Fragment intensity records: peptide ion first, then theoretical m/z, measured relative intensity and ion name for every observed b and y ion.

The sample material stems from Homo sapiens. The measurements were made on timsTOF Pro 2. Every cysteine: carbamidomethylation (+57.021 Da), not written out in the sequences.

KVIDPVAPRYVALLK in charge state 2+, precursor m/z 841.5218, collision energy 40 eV
444.318 / 878 y4
456.282 / 672 b4
652.403 / 840 b6
723.440 / 999 b7
862.551 / 541 y7
959.604 / 84 y8
1030.641 / 859 y9
1226.762 / 486 y11
1341.789 / 486 y12
1422.847 / 364 b13

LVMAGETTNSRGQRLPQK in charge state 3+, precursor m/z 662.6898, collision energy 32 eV
213.160 / 299 b2
344.200 / 192 b3
415.237 / 155 b4
693.384 / 271 y12^2
751.381 / 252 b14^2
757.905 / 162 y13^2
786.416 / 752 y14^2
821.935 / 578 y15^2
887.455 / 999 y16^2
936.989 / 394 y17^2

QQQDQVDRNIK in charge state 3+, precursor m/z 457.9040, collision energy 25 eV
257.124 / 389 b2
265.674 / 438 y4^2
323.188 / 186 y5^2
372.722 / 520 y6^2
385.183 / 141 b3
436.751 / 548 y7^2
494.265 / 999 y8^2
530.341 / 258 y4
556.758 / 410 b9^2
558.294 / 331 y9^2
613.300 / 610 b10^2
622.323 / 362 y10^2
645.368 / 617 y5
744.436 / 341 y6
872.495 / 193 y7
987.522 / 282 y8
998.465 / 262 b8

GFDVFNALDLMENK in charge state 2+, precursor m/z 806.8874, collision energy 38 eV
205.097 / 398 b2
261.156 / 461 y2
320.124 / 945 b3
390.198 / 384 y3
419.193 / 542 b4
521.239 / 646 y4
566.261 / 307 b5
634.323 / 411 y5
680.304 / 240 b6
749.350 / 850 y6
751.341 / 886 b7
862.434 / 570 y7
864.425 / 841 b8
933.471 / 768 y8
979.452 / 307 b9
1047.514 / 854 y9
1092.536 / 262 b10
1194.582 / 999 y10
1223.577 / 335 b11
1293.651 / 249 y11
1408.678 / 244 y12
1466.662 / 176 b13

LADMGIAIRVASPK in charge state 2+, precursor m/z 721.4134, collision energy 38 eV
244.166 / 671 y2
300.155 / 703 b3
331.198 / 465 y3
402.235 / 386 y4
488.217 / 724 b5
601.301 / 529 b6
657.404 / 724 y6
672.339 / 391 b7
770.488 / 270 y7
841.525 / 999 y8
941.524 / 243 b9
954.609 / 978 y9
1011.631 / 608 y10
1040.592 / 375 b10
1111.629 / 280 b11
1142.671 / 291 y11
1198.661 / 312 b12
1257.698 / 402 y12
1328.735 / 275 y13

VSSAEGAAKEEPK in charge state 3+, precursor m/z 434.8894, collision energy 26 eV
415.224 / 999 y8^2
479.746 / 859 y9^2
602.296 / 719 y12^2
701.383 / 803 y6
772.420 / 504 y7
829.441 / 616 y8

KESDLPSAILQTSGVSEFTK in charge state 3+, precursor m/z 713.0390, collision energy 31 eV
258.145 / 643 b2
395.229 / 465 y3
414.709 / 751 b8^2
471.251 / 585 b9^2
478.240 / 560 y9^2
524.271 / 719 y4
527.793 / 662 b10^2
542.269 / 967 y10^2
573.288 / 522 b5
591.822 / 916 b11^2
598.812 / 834 y11^2
611.304 / 528 y5
642.346 / 477 b12^2
655.354 / 541 y12^2
670.341 / 636 b6
710.372 / 350 y6
714.372 / 999 b14^2
757.373 / 286 b7
763.907 / 872 b15^2
767.393 / 681 y7
807.423 / 955 b16^2
828.410 / 592 b8
854.425 / 700 y8
941.494 / 178 b9
955.473 / 560 y9
996.002 / 636 b19^2
1054.578 / 344 b10
1083.532 / 388 y10
1182.636 / 579 b11
1196.616 / 178 y11

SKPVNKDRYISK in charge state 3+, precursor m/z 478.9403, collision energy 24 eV
510.292 / 296 y4
512.283 / 550 y8^2
601.338 / 453 b10^2
610.343 / 999 y10^2
644.854 / 384 b11^2
769.420 / 449 b7
781.420 / 361 y6
1023.558 / 222 y8
1122.627 / 462 y9